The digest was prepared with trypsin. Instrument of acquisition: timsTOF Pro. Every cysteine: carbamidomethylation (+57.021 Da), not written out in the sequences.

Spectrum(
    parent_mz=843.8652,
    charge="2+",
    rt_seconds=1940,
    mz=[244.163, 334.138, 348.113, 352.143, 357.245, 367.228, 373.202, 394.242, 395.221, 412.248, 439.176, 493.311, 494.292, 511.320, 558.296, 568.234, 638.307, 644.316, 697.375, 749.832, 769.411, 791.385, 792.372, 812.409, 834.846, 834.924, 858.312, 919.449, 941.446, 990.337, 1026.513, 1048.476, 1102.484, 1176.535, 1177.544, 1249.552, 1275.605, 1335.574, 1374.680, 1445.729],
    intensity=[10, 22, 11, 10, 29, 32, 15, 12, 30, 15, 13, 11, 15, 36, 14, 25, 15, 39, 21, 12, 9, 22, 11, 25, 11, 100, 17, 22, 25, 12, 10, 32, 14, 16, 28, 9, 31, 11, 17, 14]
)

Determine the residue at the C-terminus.
Lysine (K)

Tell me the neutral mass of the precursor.
It is 1685.716 Da, since (m/z − 1.00728) × 2 gives that value.

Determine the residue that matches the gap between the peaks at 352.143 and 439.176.
A residue mass of 87.032, that of serine (S), matches the observed gap of 87.033.

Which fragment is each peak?
357.245: y3, 568.234: b5-H2O, 941.446: y8, 812.409: y7, 334.138: b3-H2O, 697.375: y6, 439.176: b4, 990.337: b8, 1335.574: y11, 834.846: precursor-H2O++, 244.163: y2, 352.143: b3

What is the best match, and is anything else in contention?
{"TSYSFCEDPNEIPK": 0.99}

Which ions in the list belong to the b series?
b3, b4 and b8.

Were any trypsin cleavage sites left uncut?
No.